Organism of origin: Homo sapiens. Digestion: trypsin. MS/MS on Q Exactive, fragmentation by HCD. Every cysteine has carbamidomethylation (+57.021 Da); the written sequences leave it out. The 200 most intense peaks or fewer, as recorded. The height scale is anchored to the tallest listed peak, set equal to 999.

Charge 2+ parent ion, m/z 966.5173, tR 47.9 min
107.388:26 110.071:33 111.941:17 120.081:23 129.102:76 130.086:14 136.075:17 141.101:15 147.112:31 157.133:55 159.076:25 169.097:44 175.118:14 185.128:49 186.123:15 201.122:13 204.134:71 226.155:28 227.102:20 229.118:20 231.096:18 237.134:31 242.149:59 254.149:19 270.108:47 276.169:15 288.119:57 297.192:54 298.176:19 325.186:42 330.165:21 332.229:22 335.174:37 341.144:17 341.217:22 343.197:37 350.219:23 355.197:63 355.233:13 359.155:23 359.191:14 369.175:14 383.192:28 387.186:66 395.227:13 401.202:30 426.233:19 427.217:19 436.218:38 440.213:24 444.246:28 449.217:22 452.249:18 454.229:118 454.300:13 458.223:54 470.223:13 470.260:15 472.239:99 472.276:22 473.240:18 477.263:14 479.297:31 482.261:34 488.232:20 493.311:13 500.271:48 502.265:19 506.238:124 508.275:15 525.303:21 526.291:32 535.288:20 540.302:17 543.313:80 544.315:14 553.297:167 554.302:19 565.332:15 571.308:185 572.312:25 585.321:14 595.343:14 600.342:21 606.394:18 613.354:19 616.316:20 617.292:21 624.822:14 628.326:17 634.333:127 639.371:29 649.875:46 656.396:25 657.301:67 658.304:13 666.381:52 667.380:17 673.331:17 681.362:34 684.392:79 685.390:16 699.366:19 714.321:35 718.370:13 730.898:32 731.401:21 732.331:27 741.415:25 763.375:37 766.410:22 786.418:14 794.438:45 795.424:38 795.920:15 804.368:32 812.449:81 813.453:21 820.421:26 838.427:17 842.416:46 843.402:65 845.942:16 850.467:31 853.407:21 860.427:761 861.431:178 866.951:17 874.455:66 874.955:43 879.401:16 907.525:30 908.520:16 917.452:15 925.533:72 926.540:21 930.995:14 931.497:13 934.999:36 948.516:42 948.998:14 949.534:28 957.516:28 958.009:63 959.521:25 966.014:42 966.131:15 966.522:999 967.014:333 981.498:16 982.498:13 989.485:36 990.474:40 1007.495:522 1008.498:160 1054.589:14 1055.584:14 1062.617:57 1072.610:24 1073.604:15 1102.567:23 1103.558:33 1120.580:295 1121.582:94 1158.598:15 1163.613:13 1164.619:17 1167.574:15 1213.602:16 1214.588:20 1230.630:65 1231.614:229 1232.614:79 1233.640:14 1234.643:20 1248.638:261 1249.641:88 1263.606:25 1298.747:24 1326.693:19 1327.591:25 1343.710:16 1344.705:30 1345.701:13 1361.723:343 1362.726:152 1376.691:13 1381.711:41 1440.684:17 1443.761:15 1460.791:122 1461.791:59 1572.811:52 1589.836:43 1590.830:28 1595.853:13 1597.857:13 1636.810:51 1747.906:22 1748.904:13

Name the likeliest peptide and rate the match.
ALGTEVIQLFPEKGNMGK
Assignment confidence: 99%

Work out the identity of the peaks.
imm(F) 120.08
y1-18 129.10
y1-17 130.09
y1 147.11
a2 157.13
internal GT 159.08
b2 185.13
y2-18 186.12
internal EV-28 201.12
y2 204.13
internal PE 227.10
internal EV 229.12
internal TE 231.10
b3 242.15
internal GTE-18 270.11
internal GTE 288.12
b4-18 325.19
internal TEV 330.17
y3 335.17
internal VIQ 341.22
b4 343.20
internal PEK 355.20
internal IQL 355.23
internal GTEV 387.19
internal LGTE 401.20
a5 444.25
y4 449.22
b5-18 454.23
internal VIQL 454.30
internal EVIQ 470.26
b5 472.24
b5 isotope 473.24
internal FPEK 502.27
y5 506.24
a6 543.31
a6 isotope 544.32
b6-18 553.30
b6-18 isotope 554.30
b6 571.31
b6 isotope 572.31
y11^2+ 624.82
y6 634.33
a7 656.40
internal PEKGNM 657.30
internal PEKGNM isotope 658.30
b7-18 666.38
b7-18 isotope 667.38
y12^2+ 681.36
b7 684.39
b7 isotope 685.39
y13^2+ 730.90
y13^2+ isotope 731.40
y7 763.38
y14-18^2+ 786.42
b8-18 794.44
y14^2+ 795.42
y14^2+ isotope 795.92
b8 812.45
b8 isotope 813.45
y8-18 842.42
y8-17 843.40
y15^2+ 845.94
y8 860.43
y8 isotope 861.43
y16^2+ 874.46
y16^2+ isotope 874.96
b9-18 907.53
b9-18 isotope 908.52
b9 925.53
b9 isotope 926.54
y17^2+ 931.00
y17^2+ isotope 931.50
prec-18^2+ 957.52
prec-17^2+ 958.01
y9-18 989.49
y9-17 990.47
y9 1007.50
y9 isotope 1008.50
b10-18 1054.59
b10-18 isotope 1055.58
b10 1072.61
y10-18 1102.57
y10-17 1103.56
y10 1120.58
y10 isotope 1121.58
y11-18 1230.63
y11-17 1231.61
y11-17 isotope 1232.61
y11 1248.64
y11 isotope 1249.64
y12-18 1343.71
y12-17 1344.71
y12-17 isotope 1345.70
y12 1361.72
y12 isotope 1362.73
y13-17 1443.76
y13 1460.79
y13 isotope 1461.79
y14-17 1572.81
y14 1589.84
y14 isotope 1590.83
b15 1597.86
y16 1747.91
y16 isotope 1748.90

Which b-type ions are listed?
b2, b3, b4, b5, b6, b7, b8, b9, b10 and b15.

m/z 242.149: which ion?
The identity of the m/z 242.149 peak is b3: the first 3 residues (ALG), charge 1+.

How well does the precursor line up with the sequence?
The calculated m/z comes out at 966.5166, for an error of +0.7 ppm.